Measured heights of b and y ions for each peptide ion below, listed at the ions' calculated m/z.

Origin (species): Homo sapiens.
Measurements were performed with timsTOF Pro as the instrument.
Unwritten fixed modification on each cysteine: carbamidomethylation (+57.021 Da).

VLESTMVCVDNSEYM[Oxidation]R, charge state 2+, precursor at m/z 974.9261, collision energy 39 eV
[
322.15, 65 "y(2)+";
342.20, 73 "b(3)+";
429.23, 17 "b(4)+";
485.22, 29 "y(3)+";
530.28, 19 "b(5)+";
614.26, 46 "y(4)+";
661.32, 41 "b(6)+";
701.29, 54 "y(5)+";
760.39, 100 "b(7)+";
815.34, 6 "y(6)+";
920.42, 30 "b(8)+";
930.36, 56 "y(7)+";
1019.49, 5 "b(9)+";
1029.43, 28 "y(8)+";
1189.46, 35 "y(9)+";
1288.53, 39 "y(10)+";
1520.62, 13 "y(12)+"
]

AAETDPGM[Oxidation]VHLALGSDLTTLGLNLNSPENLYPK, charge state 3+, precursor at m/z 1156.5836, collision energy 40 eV
[
373.17, 91 "b(4)+";
407.23, 75 "y(3)+";
860.45, 28 "y(7)+";
888.38, 38 "b(9)+";
898.43, 28 "b(18)++";
1005.50, 95 "b(20)++";
1090.55, 100 "b(22)++";
1174.61, 42 "y(10)+";
1288.65, 65 "y(11)+";
1401.74, 8 "y(12)+"
]

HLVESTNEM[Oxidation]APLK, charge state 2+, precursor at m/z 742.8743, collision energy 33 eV
[
251.15, 100 "b(2)+";
357.25, 45 "y(3)+";
566.29, 58 "b(5)+";
704.36, 41 "y(6)+";
781.38, 6 "b(7)+";
919.46, 24 "y(8)+";
1135.53, 68 "y(10)+"
]

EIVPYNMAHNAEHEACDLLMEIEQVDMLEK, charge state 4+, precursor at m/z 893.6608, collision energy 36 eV
[
389.24, 20 "y(3)+";
439.26, 40 "b(4)+";
552.78, 100 "y(9)++";
635.31, 55 "y(5)+";
734.38, 85 "y(6)+";
862.43, 28 "y(7)+";
933.90, 75 "b(16)++";
991.48, 75 "y(8)+";
1047.95, 16 "b(18)++";
1104.50, 72 "b(19)++";
1104.56, 72 "y(9)+";
1170.02, 46 "b(20)++";
1233.60, 44 "y(10)+";
1234.54, 70 "b(21)++";
1291.08, 36 "b(22)++";
1477.73, 37 "y(12)+"
]

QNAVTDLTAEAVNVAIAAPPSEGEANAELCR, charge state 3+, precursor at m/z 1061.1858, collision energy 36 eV
[
413.21, 59 "b(4)+";
448.23, 42 "y(3)+";
629.29, 49 "b(6)+";
715.32, 84 "y(13)++";
742.37, 26 "b(7)+";
750.84, 100 "y(14)++";
762.36, 34 "y(6)+";
833.39, 14 "y(7)+";
1019.46, 32 "y(9)+";
1043.50, 69 "b(10)+";
1332.58, 29 "y(12)+";
1426.72, 34 "b(14)+";
1429.64, 11 "y(13)+"
]